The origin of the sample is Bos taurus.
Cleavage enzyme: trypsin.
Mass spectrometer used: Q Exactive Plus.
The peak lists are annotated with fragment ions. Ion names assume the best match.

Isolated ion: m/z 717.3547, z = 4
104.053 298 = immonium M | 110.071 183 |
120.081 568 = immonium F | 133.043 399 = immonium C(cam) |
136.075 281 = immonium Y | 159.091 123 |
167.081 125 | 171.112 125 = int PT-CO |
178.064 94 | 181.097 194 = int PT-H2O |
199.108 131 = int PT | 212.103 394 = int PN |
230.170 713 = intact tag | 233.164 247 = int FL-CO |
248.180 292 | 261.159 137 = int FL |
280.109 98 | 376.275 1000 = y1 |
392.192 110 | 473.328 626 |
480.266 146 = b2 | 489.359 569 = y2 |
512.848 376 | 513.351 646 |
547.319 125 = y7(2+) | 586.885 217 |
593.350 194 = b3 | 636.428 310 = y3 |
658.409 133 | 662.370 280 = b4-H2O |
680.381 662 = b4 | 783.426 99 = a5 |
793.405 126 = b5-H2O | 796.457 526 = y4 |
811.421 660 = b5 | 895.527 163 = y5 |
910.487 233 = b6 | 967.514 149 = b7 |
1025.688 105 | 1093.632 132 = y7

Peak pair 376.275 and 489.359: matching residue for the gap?
Gap: 113.084 | Match: leucine or isoleucine (L/I) | Residue mass: 113.084

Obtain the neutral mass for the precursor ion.
In daltons, 2865.390, from (m/z − 1.00728) × 4.

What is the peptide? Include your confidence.
[TMT6plex]-SYLSMVGSC[Carbamidomethyl]C[Carbamidomethyl]TSPNPTVC[Carbamidomethyl]FLK[TMT6plex]
P(correct): 99%
Other candidates: none close

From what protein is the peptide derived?
Vitamin D-binding protein (GC, Q3MHN5), residues 181 to 201; the same sequence is also encoded elsewhere (other genes: 1).